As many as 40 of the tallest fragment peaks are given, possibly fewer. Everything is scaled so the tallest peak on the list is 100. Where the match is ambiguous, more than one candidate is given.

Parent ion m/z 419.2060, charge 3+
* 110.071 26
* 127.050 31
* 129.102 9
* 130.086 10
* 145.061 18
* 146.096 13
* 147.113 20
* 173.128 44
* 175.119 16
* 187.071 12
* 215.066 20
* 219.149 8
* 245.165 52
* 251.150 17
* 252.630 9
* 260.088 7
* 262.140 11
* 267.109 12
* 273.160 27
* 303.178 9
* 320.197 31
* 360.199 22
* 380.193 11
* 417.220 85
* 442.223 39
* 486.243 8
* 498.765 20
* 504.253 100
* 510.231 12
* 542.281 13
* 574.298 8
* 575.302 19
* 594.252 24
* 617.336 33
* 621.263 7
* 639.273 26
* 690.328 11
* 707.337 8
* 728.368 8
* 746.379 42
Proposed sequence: (+57.02)-DSLHELSGGQR
Reliability: 0.80
Other possibilities: D(+57.02)SLHELSGGQR, probability 0.10
These differ only in where the modification sits.
Protein: Mitotic chromosome and X-chromosome-associated protein mix-1 (mix-1, Q09591) | Location: 1095-1105 | Measured neutral mass: 1254.596 Da
Labelled peaks (top candidate): 175.119 (y(1)+); 303.178 (y(2)+); 360.199 (y(3)+); 417.220 (y(4)+); 504.253 (y(5)+); 252.630 (y(5)++); 617.336 (y(6)+); 746.379 (y(7)+); 442.223 (y(8)++); 498.765 (y(9)++); 542.281 (y(10)++); 260.088 (b(2)+); 510.231 (b(4)+); 639.273 (b(5)+); 486.243 (y(5)-H2O+); 728.368 (y(7)-H2O+); 621.263 (b(5)-H2O+); 145.061 (a(1)+); 251.150 (internal-LH); 267.109 (internal-HE); 380.193 (internal-LHE); 110.071 (imm. H)

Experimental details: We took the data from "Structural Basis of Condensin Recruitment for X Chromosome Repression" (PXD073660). Source species: Caenorhabditis elegans. Proteins were proteolysed with trypsin. The instrument in this experiment was Orbitrap Ascend.